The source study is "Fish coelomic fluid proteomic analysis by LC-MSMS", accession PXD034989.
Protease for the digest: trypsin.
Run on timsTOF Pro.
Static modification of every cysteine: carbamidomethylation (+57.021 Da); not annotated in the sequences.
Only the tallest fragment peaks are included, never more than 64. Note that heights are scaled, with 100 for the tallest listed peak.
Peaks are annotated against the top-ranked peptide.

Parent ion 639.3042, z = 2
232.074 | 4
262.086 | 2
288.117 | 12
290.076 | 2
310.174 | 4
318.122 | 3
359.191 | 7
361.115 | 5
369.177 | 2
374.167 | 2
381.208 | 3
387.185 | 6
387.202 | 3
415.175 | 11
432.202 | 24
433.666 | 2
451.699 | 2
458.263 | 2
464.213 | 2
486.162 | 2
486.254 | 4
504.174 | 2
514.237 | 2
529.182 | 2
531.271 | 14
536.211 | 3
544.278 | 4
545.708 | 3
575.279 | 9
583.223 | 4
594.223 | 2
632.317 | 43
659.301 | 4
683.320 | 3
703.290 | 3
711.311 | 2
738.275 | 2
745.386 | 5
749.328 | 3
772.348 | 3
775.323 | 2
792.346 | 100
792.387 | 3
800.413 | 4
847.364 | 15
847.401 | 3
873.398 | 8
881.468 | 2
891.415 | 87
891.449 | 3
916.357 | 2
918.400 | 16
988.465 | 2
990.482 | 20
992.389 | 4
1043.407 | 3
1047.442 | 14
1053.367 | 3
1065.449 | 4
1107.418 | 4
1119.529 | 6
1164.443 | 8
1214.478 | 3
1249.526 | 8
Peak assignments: 432.202 -> y3; 531.271 -> y4; 632.317 -> y5; 792.346 -> y6; 891.415 -> y7; 990.482 -> y8; 1119.529 -> y9; 288.117 -> b3; 387.185 -> b4; 486.254 -> b5; 318.122 -> y2-NH3; 415.175 -> y3-NH3; 514.237 -> y4-NH3; 775.323 -> y6-NH3; 873.398 -> y7-H2O; 369.177 -> b4-H2O; 359.191 -> a4; 458.263 -> a5; 262.086 -> int. CT
Sequence: SAEVVCTVPCR
Match confidence: almost certain
Mods: only the fixed ones; Chemical formula: C51H88N16O18S2; Precursor error: +2.7 ppm; Explained intensity: 66%; Cleavages seen: 7 of 10; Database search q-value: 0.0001; Observed mass: 1276.594 Da; Residues whose order the peaks leave open: S1-A2, P9-R11